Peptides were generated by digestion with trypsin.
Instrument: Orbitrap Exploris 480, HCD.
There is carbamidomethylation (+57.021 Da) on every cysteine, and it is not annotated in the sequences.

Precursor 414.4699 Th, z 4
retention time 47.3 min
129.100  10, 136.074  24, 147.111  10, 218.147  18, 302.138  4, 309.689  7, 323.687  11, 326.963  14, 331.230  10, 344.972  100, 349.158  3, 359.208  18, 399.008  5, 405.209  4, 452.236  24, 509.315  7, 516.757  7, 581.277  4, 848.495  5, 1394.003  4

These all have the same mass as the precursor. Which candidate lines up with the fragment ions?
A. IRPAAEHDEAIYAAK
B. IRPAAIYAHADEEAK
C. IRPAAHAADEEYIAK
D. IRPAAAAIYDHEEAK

Option C: IRPAAHAADEEYIAK.

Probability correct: 0.99
Interpreted peaks:
129.100 → y1-H2O
136.074 → Imm-Y
147.111 → y1
218.147 → y2
323.687 → b6²⁺
331.230 → y3
359.208 → b7²⁺
452.236 → b9²⁺
509.315 → b5
516.757 → b10²⁺
581.277 → b11²⁺